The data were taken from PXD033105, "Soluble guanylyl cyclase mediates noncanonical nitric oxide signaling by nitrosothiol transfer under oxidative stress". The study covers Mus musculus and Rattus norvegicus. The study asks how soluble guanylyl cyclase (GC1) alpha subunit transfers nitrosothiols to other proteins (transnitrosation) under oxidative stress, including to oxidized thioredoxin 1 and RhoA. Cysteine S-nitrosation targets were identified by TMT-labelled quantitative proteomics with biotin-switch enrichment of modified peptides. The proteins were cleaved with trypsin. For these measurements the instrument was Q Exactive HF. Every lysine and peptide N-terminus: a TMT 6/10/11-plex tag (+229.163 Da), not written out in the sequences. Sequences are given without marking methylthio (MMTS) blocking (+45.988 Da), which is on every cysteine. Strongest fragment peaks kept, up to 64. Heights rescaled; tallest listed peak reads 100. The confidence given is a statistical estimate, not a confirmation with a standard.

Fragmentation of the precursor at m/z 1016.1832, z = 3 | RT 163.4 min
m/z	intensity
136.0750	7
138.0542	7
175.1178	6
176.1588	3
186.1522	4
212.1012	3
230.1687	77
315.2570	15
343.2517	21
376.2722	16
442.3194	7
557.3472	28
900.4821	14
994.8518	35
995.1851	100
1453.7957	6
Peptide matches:
  LVDVEDM(ox)NYQAAKGEGEVCVK, probable
Modifications: oxidation on M7
Elemental formula: C122[13C]12H219N28[15N]3O42S3
Theoretical neutral mass: 3045.5430 Da
Mass error: -5.0 ppm
Backbone bonds with an ion: 5 of 20
Taxon: Rattus norvegicus
Stretches of unproven order: V4-D6, M7-V20
Assigned peaks: 136.0750 immonium Y; 230.1687 intact tag; 315.2570 a1; 343.2517 b1; 376.2722 y1; 442.3194 b2; 557.3472 b3; 900.4821 b6; 994.8518 precursor-64^3; 995.1851 precursor-64^3 isotope